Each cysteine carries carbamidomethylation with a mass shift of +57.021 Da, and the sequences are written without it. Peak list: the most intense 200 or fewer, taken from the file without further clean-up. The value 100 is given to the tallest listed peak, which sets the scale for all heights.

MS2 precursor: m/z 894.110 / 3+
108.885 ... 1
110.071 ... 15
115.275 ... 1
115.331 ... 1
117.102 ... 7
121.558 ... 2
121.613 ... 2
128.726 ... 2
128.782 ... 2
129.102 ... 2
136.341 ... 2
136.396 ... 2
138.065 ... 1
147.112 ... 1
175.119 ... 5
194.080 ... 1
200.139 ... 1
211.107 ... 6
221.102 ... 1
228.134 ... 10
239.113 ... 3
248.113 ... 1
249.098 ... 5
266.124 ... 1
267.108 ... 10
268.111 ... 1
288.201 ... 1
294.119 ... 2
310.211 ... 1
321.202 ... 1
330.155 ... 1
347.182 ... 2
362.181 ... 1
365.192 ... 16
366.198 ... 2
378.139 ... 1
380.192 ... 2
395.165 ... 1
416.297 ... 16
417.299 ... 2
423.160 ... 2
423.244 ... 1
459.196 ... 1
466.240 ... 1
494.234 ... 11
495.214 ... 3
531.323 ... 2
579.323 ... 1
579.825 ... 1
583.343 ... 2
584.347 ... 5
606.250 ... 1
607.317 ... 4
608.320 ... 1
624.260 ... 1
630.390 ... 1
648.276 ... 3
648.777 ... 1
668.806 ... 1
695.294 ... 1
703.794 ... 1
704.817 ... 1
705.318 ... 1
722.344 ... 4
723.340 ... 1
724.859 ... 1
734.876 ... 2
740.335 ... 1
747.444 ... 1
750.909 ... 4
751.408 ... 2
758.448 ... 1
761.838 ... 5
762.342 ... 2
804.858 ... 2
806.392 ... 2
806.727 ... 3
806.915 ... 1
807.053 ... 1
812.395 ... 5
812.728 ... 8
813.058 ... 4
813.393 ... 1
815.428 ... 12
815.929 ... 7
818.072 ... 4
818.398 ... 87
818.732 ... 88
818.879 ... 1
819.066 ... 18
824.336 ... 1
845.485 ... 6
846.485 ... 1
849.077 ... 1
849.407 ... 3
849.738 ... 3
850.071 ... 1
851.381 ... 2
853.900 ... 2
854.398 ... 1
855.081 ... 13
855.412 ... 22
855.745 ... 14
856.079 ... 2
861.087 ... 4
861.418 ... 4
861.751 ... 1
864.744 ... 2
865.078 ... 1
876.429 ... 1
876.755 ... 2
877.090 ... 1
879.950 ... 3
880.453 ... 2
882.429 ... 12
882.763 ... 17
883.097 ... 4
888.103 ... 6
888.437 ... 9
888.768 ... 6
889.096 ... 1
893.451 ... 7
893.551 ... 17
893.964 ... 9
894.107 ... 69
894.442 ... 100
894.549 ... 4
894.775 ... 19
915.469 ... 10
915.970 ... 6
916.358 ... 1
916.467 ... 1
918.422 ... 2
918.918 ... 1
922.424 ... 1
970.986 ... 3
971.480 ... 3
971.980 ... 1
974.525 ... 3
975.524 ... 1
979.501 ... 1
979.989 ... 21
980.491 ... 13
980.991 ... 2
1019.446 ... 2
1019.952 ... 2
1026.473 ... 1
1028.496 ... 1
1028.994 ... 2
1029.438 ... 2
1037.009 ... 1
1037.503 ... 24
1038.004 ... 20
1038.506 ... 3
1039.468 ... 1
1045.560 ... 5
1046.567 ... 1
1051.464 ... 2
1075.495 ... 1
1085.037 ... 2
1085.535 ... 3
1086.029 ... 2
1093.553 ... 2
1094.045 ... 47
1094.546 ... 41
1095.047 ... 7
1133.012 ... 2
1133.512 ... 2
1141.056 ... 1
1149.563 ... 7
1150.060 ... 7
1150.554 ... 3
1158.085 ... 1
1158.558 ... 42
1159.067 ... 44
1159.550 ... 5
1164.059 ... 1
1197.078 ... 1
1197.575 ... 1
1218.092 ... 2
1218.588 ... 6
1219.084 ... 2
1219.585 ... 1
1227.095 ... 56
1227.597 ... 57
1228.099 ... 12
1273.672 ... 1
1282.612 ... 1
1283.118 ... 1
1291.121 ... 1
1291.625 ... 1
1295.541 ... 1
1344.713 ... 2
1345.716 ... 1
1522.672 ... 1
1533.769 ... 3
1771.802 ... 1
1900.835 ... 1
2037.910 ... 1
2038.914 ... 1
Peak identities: 175.12 is y1 +R | 288.20 is y2 +L | 416.30 is y3 +K | 531.32 is y4 +N[Deamidated] | 630.39 is y5 +V | 758.45 is y6 +Q | 845.49 is y7 +S | 423.24 is y7 2+ | 974.53 is y8 +E | 1045.56 is y9 +A | 579.83 is y10 2+ +I | 1273.67 is y11 +D | 1344.71 is y12 +A | 750.91 is y13 2+ +R | 815.43 is y14 2+ +E | 879.95 is y15 2+ +E | 915.47 is y16 2+ +A | 979.99 is y17 2+ +E | 1037.50 is y18 2+ +D | 1094.05 is y19 2+ +L | 1158.56 is y20 2+ +E | 1227.10 is y21 2+ +H | 818.40 is y21 3+ | 1291.12 is y22 2+ +Q | 861.09 is y22 3+ | 228.13 is b2 +VQ | 365.19 is b3 +H | 494.23 is b4 +E | 607.32 is b5 +L | 722.34 is b6 +D | 851.38 is b7 +E | 922.42 is b8 +A | 1051.46 is b9 +E | 668.81 is b11 2+ +ER | 1522.67 is b13 +AD | 761.84 is b13 2+ | 853.90 is b15 2+ +IA | 918.42 is b16 2+ +E | 1075.50 is b19 2+ +SQV | 1133.01 is b20 2+ +N[Deamidated] | 806.92 is y14-NH3 2+ | 970.99 is y17-H2O 2+ | 1028.50 is y18-H2O 2+ | 1028.99 is y18-NH3 2+ | 1085.04 is y19-H2O 2+ | 1149.56 is y20-H2O 2+ | 1218.09 is y21-H2O 2+ | 1218.59 is y21-NH3 2+ | 1282.61 is y22-NH3 2+ | 211.11 is b2-NH3 | 347.18 is b3-H2O | 200.14 is a2 | 466.24 is a4 | 579.32 is a5 | 888.10 is prec-H2O 3+ | 894.11 is prec 3+ | 239.11 is int. HE-CO | 249.10 is int. HE-H2O | 266.12 is int. QH | 267.11 is int. HE | 362.18 is int. HEL-H2O | 380.19 is int. HEL | 395.17 is int. QHE | 495.21 is int. HELD | 110.07 is Imm-H | 268.11 is int. HE isotope | 366.20 is b3 isotope | 417.30 is y3 isotope | 608.32 is b5 isotope | 751.41 is y13 2+ isotope | 762.34 is b13 2+ isotope | 815.93 is y14 2+ isotope | 818.73 is y21 3+ isotope | 819.07 is y21 3+ 2nd isotope | 846.49 is y7 isotope | 854.40 is b15 2+ isotope | 861.42 is y22 3+ isotope | 861.75 is y22 3+ 2nd isotope | 880.45 is y15 2+ isotope | 888.44 is prec-H2O 3+ isotope | 888.77 is prec-H2O 3+ 2nd isotope | 889.10 is prec-H2O 3+ 3rd isotope | 894.44 is prec 3+ isotope | 894.78 is prec 3+ 2nd isotope | 915.97 is y16 2+ isotope | 916.47 is y16 2+ 2nd isotope | 918.92 is b16 2+ isotope | 971.48 is y17-H2O 2+ isotope | 971.98 is y17-H2O 2+ 2nd isotope | 975.52 is y8 isotope | 980.49 is y17 2+ isotope | 980.99 is y17 2+ 2nd isotope | 1038.00 is y18 2+ isotope | 1038.51 is y18 2+ 2nd isotope | 1046.57 is y9 isotope | 1085.54 is y19-H2O 2+ isotope | 1086.03 is y19-H2O 2+ 2nd isotope | 1094.55 is y19 2+ isotope | 1095.05 is y19 2+ 2nd isotope | 1133.51 is b20 2+ isotope | 1150.06 is y20-H2O 2+ isotope | 1150.55 is y20-H2O 2+ 2nd isotope | 1159.07 is y20 2+ isotope | 1219.08 is y21-NH3 2+ isotope | 1219.59 is y21-NH3 2+ 2nd isotope | 1227.60 is y21 2+ isotope | 1228.10 is y21 2+ 2nd isotope | 1283.12 is y22-NH3 2+ isotope | 1291.63 is y22 2+ isotope | 1345.72 is y12 isotope
Proposed peptides:
1) VQHELDEAEERADIAESQVN[Deamidated]KLR, near certain
Modifications: deamidation on N20 | Theoretical neutral mass: 2679.3100 Da | Matched intensity: 81% | Order taken from the database: none

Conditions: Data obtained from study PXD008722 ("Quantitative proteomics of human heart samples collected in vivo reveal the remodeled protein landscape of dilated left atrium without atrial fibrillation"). Sample from Homo sapiens. Sample conditions: material: right atrium biopsy; clinical group: mitral valve regurgitation; fraction: 3. Peptides were produced with trypsin as the protease. Measured on Q Exactive (HCD).